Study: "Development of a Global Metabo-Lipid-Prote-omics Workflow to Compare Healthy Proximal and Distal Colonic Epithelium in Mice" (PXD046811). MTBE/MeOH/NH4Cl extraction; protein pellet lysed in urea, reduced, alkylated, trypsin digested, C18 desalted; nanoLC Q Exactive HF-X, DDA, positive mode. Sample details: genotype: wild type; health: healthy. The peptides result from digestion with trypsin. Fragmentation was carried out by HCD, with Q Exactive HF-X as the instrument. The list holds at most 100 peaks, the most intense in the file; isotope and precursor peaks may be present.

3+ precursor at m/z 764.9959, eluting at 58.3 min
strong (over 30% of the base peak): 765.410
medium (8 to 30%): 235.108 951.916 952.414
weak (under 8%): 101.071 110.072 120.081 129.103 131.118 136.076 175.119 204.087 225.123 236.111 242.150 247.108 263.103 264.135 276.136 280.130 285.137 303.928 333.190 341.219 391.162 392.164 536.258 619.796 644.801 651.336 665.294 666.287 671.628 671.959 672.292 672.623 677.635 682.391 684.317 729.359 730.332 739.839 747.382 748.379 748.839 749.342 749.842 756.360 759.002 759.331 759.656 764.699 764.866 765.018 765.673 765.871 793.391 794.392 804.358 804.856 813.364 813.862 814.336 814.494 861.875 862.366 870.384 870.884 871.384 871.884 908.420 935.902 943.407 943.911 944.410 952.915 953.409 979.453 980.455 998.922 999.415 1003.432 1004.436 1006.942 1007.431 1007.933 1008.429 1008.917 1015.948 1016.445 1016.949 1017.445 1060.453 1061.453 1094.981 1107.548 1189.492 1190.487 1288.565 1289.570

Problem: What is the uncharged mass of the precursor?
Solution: Neutral mass: 2291.966 Da; formula: (m/z − 1.00728) × 3.

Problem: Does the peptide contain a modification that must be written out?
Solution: No, there is none to report.

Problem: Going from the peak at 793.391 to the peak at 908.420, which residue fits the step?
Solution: It works out to 115.029, which fits aspartate (D) (residue mass 115.027).

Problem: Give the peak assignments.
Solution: 101.071 [immonium Q] | 120.081 [immonium F] | 136.076 [immonium Y] | 175.119 [y_1] | 235.108 [a_2] | 236.111 [a_2 13C] | 263.103 [b_2] | 276.136 [int(FQ)] | 391.162 [b_3] | 392.164 [b_3 13C] | 536.258 [y_4] | 619.796 [y_10(2+)] | 665.294 [y_5] | 677.635 [y_16(3+)] | 684.317 [y_11(2+)] | 739.839 [y_12-H2O(2+)] | 748.839 [y_12(2+)] | 749.342 [y_12(2+) 13C] | 749.842 [y_12(2+) 13C2] | 759.002 [p-H2O(3+)] | 759.331 [p-NH3(3+)] | 793.391 [y_6] | 794.392 [y_6 13C] | 804.358 [y_13-H2O(2+)] | 804.856 [y_13-NH3(2+)] | 813.364 [y_13(2+)] | 813.862 [y_13(2+) 13C] | 861.875 [y_14-NH3(2+)] | 870.384 [y_14(2+)] | 870.884 [y_14(2+) 13C] | 871.384 [y_14(2+) 13C2] | 871.884 [y_14(2+) 13C3] | 908.420 [y_7] | 943.407 [y_15-NH3(2+)] | 943.911 [y_15-NH3(2+) 13C] | 944.410 [y_15-NH3(2+) 13C2] | 951.916 [y_15(2+)] | 952.414 [y_15(2+) 13C] | 952.915 [y_15(2+) 13C2] | 953.409 [y_15(2+) 13C3] | 979.453 [y_8] | 980.455 [y_8 13C] | 1006.942 [y_16-H2O(2+)] | 1007.431 [y_16-NH3(2+)] | 1007.933 [y_16-NH3(2+) 13C] | 1008.429 [y_16-NH3(2+) 13C2] | 1015.948 [y_16(2+)] | 1016.445 [y_16(2+) 13C] | 1016.949 [y_16(2+) 13C2] | 1017.445 [y_16(2+) 13C3] | 1107.548 [y_9]

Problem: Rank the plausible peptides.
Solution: DFQYNEEEMKADKEEMTR (confident, 99%)